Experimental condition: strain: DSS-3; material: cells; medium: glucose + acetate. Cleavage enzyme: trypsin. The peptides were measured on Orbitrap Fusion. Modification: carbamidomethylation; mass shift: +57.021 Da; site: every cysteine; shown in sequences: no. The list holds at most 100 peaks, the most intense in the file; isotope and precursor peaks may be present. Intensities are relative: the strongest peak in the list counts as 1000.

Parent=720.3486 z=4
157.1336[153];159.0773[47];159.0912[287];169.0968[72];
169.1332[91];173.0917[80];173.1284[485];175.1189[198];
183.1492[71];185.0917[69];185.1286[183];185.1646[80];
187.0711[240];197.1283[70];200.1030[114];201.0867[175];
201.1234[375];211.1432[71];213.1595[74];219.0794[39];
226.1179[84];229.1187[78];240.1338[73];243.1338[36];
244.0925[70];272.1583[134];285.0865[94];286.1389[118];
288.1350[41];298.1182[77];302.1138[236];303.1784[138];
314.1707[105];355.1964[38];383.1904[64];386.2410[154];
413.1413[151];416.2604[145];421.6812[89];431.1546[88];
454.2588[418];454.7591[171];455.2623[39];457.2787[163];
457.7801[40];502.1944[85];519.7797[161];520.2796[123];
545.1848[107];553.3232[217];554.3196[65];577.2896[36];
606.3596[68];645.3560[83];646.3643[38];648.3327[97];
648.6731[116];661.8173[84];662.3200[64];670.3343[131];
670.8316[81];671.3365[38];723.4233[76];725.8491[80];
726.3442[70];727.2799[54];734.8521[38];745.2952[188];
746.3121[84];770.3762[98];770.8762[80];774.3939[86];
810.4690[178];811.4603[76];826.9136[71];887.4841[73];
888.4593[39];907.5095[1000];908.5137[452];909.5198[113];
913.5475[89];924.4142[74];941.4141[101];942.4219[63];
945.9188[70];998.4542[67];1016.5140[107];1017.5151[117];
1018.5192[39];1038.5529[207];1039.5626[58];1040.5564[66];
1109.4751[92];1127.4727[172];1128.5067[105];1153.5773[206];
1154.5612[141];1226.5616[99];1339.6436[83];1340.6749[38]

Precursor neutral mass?
Evaluating 4 × (m/z − 1.00728) gives 2877.365 Da.

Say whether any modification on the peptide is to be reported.
Modifications to report: none.

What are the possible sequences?
  TVADQDDPVGEVLAEWDMPSGIHIQR [99%]

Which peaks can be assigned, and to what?
internal LA-CO = 157.1336, internal AD-CO = 159.0773, immonium W = 159.0912, internal PV-CO = 169.1332, internal AE-CO = 173.0917, a2 = 173.1284, y1 = 175.1189, internal PS = 185.0917, internal LA = 185.1286, internal VL-CO = 185.1646, internal AD = 187.0711, internal PV = 197.1283, internal AE = 201.0867, b2 = 201.1234, internal VL = 213.1595, internal EV = 229.1187, internal DQ = 244.0925, b3 = 272.1583, internal VAD = 286.1389, internal WD = 302.1138, y2 = 303.1784, internal LAE = 314.1707, internal PSGI = 355.1964, internal PVGE = 383.1904, y3 = 416.2604, internal EWD = 431.1546, y8^2 = 454.2588, y8^2 isotope = 454.7591, y8^2 2nd isotope = 455.2623, internal AEWD = 502.1944, y9^2 = 519.7797, y9^2 isotope = 520.2796, y4 = 553.3232, y10^2 = 577.2896, y11-NH3^2 = 661.8173, y11-NH3^2 isotope = 662.3200, y11^2 = 670.3343, y11^2 isotope = 670.8316, y11^2 2nd isotope = 671.3365, y6 = 723.4233, y12-H2O^2 = 725.8491, y12-H2O^2 isotope = 726.3442, b7-H2O = 727.2799, y12^2 = 734.8521, b7 = 745.2952, y13^2 = 770.3762, y13^2 isotope = 770.8762, y7 = 810.4690, y14^2 = 826.9136, y8 = 907.5095, y8 isotope = 908.5137, y8 2nd isotope = 909.5198, b9 = 941.4141, b9 isotope = 942.4219, b10 = 998.4542, y9 = 1038.5529, y9 isotope = 1039.5626, b11-H2O = 1109.4751, b11 = 1127.4727, y10 = 1153.5773, b12 = 1226.5616, b13 = 1339.6436

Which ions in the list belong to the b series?
b2, b3, b7, b9, b10, b11, b12 and b13.

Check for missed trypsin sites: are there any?
No.

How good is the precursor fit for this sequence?
The calculated value is m/z 720.3474, and the resulting error is +1.7 ppm.

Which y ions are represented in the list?
y1, y2, y3, y4, y6, y7, y8, y9, y10, y11, y12, y13 and y14.